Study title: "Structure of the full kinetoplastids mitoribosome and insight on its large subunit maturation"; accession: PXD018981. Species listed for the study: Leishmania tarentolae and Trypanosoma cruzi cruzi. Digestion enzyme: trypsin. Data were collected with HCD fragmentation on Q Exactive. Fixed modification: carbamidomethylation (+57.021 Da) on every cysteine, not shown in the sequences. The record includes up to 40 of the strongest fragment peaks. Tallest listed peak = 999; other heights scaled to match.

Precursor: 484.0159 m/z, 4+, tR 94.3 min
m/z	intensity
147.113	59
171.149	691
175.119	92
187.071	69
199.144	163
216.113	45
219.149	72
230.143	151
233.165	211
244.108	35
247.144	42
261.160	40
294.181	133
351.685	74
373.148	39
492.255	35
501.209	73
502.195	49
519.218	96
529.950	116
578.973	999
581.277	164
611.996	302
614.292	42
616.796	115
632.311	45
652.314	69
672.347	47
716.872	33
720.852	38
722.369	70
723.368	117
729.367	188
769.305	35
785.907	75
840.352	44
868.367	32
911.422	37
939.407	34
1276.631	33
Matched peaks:
| m/z | ion |
|---|---|
| 175.12 | y(1) |
| 230.14 | y(3)^2 |
| 351.69 | y(5)^2 |
| 492.26 | y(11)^3 |
| 529.95 | y(12)^3 |
| 578.97 | y(13)^3 |
| 612.00 | y(14)^3 |
| 199.14 | b(2) |
| 672.35 | y(10)-NH3^2 |
| 785.91 | y(12)-NH3^2 |
| 171.15 | a(2) |
| 219.15 | internal VF-CO |
| 233.17 | internal FL-CO |
| 247.14 | internal VF |
| 261.16 | internal FL |
Candidate peptides:
  VVFLNYRLPEQDRQR [99%]
Modifications: none
Calculated monoisotopic mass: 1932.0330 Da
Cleavages seen: 7 of 14
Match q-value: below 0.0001
Neutral mass: 1932.034 Da
Stretches of unproven order: N5-E10, Q11-D12, R13-Q14